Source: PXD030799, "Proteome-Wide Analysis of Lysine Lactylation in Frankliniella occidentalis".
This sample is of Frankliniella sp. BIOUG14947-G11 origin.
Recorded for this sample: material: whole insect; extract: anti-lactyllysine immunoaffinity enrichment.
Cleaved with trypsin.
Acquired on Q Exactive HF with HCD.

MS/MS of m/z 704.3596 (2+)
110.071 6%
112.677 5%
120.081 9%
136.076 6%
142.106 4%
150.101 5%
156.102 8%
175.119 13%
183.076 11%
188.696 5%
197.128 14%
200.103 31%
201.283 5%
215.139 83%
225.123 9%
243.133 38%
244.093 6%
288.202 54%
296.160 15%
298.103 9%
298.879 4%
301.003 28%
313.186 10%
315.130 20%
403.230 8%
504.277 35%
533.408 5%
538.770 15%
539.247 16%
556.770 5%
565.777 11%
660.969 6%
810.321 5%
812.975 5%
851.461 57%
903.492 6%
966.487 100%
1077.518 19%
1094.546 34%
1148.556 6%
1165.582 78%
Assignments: immonium F 120.081, y1 175.119, AQ internal 200.103, a2 215.139, b2-H2O 225.123, b2 243.133, QD internal 244.093, y2 288.202, b3-H2O 296.160, IAQ internal 313.186, AQD internal 315.130, y3 403.230, y4 504.277, y8-H2O++ 538.770, b5-H2O 539.247, y6 851.461, y7 966.487, y8-NH3 1077.518, y8 1094.546, y9-NH3 1148.556, y9 1165.582
Putative IDs:
1. EIAQDFK[Lactyl]TDLR, probability 90%
Modified residues: lactylation on K7 | Precursor mass error: +0.3 ppm | Matched intensity: 81% | Cleavages seen: 8 of 10 | Precursor neutral mass: 1406.705 Da | Residues the ladder does not order: E1-I2, F6-K7